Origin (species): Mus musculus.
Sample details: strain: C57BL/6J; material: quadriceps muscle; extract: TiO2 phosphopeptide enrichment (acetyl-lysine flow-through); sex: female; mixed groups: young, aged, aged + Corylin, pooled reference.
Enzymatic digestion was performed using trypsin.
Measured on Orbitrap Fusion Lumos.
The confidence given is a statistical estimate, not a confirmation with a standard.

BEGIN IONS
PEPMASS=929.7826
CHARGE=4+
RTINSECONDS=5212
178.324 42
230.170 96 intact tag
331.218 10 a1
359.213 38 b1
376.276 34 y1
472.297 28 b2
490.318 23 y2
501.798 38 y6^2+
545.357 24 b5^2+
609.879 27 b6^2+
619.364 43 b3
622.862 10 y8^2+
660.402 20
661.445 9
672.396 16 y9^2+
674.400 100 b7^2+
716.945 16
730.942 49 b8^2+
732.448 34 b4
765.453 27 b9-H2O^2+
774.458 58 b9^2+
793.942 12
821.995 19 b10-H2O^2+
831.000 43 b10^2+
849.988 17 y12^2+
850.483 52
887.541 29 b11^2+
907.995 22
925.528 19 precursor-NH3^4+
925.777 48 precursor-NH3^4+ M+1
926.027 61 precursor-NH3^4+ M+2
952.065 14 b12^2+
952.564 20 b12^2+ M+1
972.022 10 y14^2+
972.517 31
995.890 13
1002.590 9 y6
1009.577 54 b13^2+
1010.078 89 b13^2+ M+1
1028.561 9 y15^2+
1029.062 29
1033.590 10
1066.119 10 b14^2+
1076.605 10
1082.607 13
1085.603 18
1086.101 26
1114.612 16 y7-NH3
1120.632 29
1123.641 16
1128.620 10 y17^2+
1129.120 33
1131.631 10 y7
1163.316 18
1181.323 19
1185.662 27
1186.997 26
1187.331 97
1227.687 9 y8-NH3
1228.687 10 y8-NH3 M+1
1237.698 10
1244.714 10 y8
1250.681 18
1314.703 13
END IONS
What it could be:
1. (+229.16)-ELFLK(+229.16)EEISLLEDLNQVIENRLENK(+229.16) - near certain, 99%
PTMs: a TMT 6/10/11-plex tag on the N-terminus, a TMT 6/10/11-plex tag on K5 and a TMT 6/10/11-plex tag on K25; Calculated mass: 3715.1016 Da; Mass error: -0.1 ppm; Backbone bonds with an ion: 20 of 24; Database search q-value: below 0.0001; Organism: Mus musculus; Neutral mass: 3715.101 Da